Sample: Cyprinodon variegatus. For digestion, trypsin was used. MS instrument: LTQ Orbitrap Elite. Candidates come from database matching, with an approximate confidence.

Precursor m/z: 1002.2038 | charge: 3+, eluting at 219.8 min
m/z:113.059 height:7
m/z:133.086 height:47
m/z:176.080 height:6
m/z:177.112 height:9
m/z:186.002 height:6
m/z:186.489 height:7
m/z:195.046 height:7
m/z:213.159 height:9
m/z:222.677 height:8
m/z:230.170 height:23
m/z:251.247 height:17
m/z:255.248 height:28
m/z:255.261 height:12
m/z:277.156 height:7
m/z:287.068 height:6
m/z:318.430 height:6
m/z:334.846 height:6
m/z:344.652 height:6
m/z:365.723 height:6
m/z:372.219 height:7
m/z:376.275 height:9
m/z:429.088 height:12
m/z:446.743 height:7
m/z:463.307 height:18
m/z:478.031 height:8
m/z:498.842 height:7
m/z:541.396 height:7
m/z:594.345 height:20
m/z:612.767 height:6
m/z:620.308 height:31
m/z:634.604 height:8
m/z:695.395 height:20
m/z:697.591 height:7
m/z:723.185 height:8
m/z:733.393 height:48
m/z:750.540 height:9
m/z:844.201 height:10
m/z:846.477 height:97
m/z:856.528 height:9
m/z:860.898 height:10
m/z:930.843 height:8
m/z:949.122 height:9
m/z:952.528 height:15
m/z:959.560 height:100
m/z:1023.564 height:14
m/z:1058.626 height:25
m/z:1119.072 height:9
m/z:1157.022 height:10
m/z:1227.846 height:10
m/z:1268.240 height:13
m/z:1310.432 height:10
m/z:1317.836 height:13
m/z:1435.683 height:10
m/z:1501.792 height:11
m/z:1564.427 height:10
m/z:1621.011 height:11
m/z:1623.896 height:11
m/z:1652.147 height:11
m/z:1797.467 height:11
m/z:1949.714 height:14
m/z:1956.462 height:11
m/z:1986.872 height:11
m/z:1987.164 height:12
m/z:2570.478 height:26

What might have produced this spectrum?
[+229.1629]-TSSDLLLVMSNLYSLDAGSLTMSK[+229.1629], 0.99

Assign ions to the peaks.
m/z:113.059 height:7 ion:unknown
m/z:133.086 height:47 ion:unknown
m/z:176.080 height:6 ion:unknown
m/z:177.112 height:9 ion:unknown
m/z:186.002 height:6 ion:unknown
m/z:186.489 height:7 ion:unknown
m/z:195.046 height:7 ion:unknown
m/z:213.159 height:9 ion:LV internal
m/z:222.677 height:8 ion:unknown
m/z:230.170 height:23 ion:intact tag
m/z:251.247 height:17 ion:unknown
m/z:255.248 height:28 ion:unknown
m/z:255.261 height:12 ion:unknown
m/z:277.156 height:7 ion:LY internal
m/z:287.068 height:6 ion:unknown
m/z:318.430 height:6 ion:unknown
m/z:334.846 height:6 ion:unknown
m/z:344.652 height:6 ion:unknown
m/z:365.723 height:6 ion:unknown
m/z:372.219 height:7 ion:unknown
m/z:376.275 height:9 ion:y1
m/z:429.088 height:12 ion:unknown
m/z:446.743 height:7 ion:unknown
m/z:463.307 height:18 ion:y2
m/z:478.031 height:8 ion:unknown
m/z:498.842 height:7 ion:unknown
m/z:541.396 height:7 ion:unknown
m/z:594.345 height:20 ion:y3
m/z:612.767 height:6 ion:unknown
m/z:620.308 height:31 ion:b4
m/z:634.604 height:8 ion:unknown
m/z:695.395 height:20 ion:y4
m/z:697.591 height:7 ion:unknown
m/z:723.185 height:8 ion:unknown
m/z:733.393 height:48 ion:b5
m/z:750.540 height:9 ion:unknown
m/z:844.201 height:10 ion:unknown
m/z:846.477 height:97 ion:b6
m/z:856.528 height:9 ion:unknown
m/z:860.898 height:10 ion:unknown
m/z:930.843 height:8 ion:unknown
m/z:949.122 height:9 ion:unknown
m/z:952.528 height:15 ion:y7
m/z:959.560 height:100 ion:b7
m/z:1023.564 height:14 ion:y8
m/z:1058.626 height:25 ion:b8
m/z:1119.072 height:9 ion:unknown
m/z:1157.022 height:10 ion:unknown
m/z:1227.846 height:10 ion:unknown
m/z:1268.240 height:13 ion:unknown
m/z:1310.432 height:10 ion:unknown
m/z:1317.836 height:13 ion:unknown
m/z:1435.683 height:10 ion:unknown
m/z:1501.792 height:11 ion:y12
m/z:1564.427 height:10 ion:unknown
m/z:1621.011 height:11 ion:unknown
m/z:1623.896 height:11 ion:unknown
m/z:1652.147 height:11 ion:unknown
m/z:1797.467 height:11 ion:unknown
m/z:1949.714 height:14 ion:unknown
m/z:1956.462 height:11 ion:unknown
m/z:1986.872 height:11 ion:unknown
m/z:1987.164 height:12 ion:unknown
m/z:2570.478 height:26 ion:unknown